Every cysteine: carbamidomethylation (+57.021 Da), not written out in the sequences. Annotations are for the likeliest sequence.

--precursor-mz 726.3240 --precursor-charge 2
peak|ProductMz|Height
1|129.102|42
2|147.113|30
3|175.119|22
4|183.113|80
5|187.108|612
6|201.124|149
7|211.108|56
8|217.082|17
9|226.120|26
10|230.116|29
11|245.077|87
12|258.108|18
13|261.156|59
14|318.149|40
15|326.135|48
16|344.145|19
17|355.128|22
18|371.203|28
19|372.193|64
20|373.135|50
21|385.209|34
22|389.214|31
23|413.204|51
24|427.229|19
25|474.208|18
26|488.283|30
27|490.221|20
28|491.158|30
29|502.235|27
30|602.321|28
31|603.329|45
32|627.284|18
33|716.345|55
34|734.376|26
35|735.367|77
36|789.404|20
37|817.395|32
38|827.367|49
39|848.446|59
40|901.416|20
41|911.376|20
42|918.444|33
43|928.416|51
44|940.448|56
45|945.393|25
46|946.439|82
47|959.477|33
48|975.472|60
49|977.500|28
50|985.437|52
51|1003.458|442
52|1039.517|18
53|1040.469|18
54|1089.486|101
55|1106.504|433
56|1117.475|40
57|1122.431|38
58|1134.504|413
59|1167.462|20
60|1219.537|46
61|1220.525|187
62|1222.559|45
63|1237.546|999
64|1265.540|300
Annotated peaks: y2 +PA (187.108), y3 +M (318.149), b6 (716.345), b7 +T (817.395), b8 +E (946.439), b9 +G (1003.458), b9²⁺ (502.235), b10 +M (1134.504), b11 +M (1265.540), b10-NH3 (1117.475), a7 (789.404), a8 (918.444), a10 (1106.504), a11 (1237.546)
Putative peptide: RPQYGNTEGMMPA (99%)
Elemental formula: C60H94N18O20S2
Calculated mass: 1450.6333 Da
Matched intensity: 62%
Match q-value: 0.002
Cleavage: one end was not made by the enzyme
Residues the ladder does not order: R1-N6, P12-A13

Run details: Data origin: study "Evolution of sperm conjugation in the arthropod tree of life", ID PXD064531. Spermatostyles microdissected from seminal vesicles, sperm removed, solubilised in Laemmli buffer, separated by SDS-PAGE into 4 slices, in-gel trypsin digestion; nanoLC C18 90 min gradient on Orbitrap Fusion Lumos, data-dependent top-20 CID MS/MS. Conditions of this sample: organism: Cuerna striata; material: spermatostyles (pooled from several males); extract: SDS-PAGE gel slice, in-gel tryptic digest; fraction: gel slice 4. Digest: trypsin. Acquisition was done on Orbitrap Fusion Lumos.